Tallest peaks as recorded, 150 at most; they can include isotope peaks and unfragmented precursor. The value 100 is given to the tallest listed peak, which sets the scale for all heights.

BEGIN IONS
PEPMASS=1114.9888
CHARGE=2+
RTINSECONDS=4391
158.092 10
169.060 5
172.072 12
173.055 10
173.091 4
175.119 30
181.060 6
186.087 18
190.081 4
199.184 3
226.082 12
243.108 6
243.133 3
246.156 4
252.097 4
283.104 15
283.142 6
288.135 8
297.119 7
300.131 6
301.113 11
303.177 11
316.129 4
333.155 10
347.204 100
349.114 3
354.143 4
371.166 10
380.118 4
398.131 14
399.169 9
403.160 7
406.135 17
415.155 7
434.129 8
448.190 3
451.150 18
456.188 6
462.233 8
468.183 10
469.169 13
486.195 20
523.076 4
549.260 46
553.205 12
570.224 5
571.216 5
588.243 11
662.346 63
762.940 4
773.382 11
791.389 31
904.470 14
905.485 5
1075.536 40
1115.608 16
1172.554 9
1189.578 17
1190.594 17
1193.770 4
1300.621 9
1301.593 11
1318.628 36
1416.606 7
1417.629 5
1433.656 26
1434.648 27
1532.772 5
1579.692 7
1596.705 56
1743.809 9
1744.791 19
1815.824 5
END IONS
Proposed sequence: DGQNAFYDENGNLELSDTAR, 99%
Modified residues: none
Elemental formula: C92H137N27O38
Theoretical neutral mass: 2227.9618 Da
Error: +0.6 ppm
Matched intensity: 73%
Bond coverage: 17 of 19
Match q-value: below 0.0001
Protein: Glutamine synthetase (glnA, A0A0B6AMQ4)
Location: 253-272
Organism: Priestia megaterium
Precursor neutral mass: 2227.963 Da
Stretches of unproven order: D1-G2, G11-N12
Peaks accounted for: 158.09 -> y1-NH3 | 172.07 -> int. NG | 173.06 -> b2 | 173.09 -> int. TA | 175.12 -> y1 | 186.09 -> int. GQ | 243.11 -> int. QN | 243.13 -> int. LE | 246.16 -> y2 | 283.10 -> b3-H2O | 300.13 -> int. GQN | 301.11 -> b3 | 333.16 -> int. NAF | 347.20 -> y3 | 371.17 -> int. GQNA | 398.13 -> b4-NH3 | 415.16 -> b4 | 462.23 -> y4 | 468.18 -> b5-H2O | 469.17 -> b5-NH3 | 486.20 -> b5 | 549.26 -> y5 | 662.35 -> y6 | 773.38 -> y7-H2O | 791.39 -> y7 | 904.47 -> y8 | 1075.54 -> y10 | 1172.55 -> y11-NH3 | 1189.58 -> y11 | 1300.62 -> y12-H2O | 1301.59 -> y12-NH3 | 1318.63 -> y12 | 1416.61 -> y13-NH3 | 1433.66 -> y13 | 1434.65 -> y13 13C | 1579.69 -> y14-NH3 | 1596.71 -> y14

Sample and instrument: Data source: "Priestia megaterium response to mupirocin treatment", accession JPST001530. The sample is from Priestia megaterium NBRC 15308 = ATCC 14581. Experimental condition: strain: NBRC 15308 (ATCC 14581). The enzyme used for digestion was trypsin. Data were collected on Q Exactive.